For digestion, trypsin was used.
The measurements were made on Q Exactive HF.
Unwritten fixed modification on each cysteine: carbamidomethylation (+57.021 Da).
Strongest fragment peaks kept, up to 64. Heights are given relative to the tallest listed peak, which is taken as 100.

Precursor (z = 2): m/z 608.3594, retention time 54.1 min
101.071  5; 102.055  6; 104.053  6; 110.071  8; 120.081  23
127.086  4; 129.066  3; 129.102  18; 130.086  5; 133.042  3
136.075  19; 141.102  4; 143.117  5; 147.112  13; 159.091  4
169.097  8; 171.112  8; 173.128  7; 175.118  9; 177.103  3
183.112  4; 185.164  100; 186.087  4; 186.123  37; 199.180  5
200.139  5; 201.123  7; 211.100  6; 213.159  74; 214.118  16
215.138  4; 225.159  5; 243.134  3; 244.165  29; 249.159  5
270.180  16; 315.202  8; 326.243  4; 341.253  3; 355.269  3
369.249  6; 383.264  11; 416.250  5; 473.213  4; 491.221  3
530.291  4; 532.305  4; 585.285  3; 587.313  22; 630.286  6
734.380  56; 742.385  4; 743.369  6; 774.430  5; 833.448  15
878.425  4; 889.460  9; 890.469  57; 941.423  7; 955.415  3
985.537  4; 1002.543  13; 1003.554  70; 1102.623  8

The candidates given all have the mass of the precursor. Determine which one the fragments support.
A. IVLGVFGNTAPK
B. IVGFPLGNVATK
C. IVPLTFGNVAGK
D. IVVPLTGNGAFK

A, sequence IVLGVFGNTAPK.

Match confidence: very strong
Fragment assignments:
120.081  imm F
129.102  y1-H2O
130.086  y1-NH3
141.102  internal-AP-CO
143.117  internal-LG-CO
147.112  y1
169.097  internal-AP
171.112  internal-LG
185.164  a2
213.159  b2
244.165  y2
270.180  internal-VLG
315.202  y3
326.243  b3
355.269  a4
369.249  internal-VLGV
383.264  b4
416.250  y4
530.291  y5
587.313  y6
734.380  y7
833.448  y8
890.469  y9
985.537  y10-H2O
1003.554  y10
1102.623  y11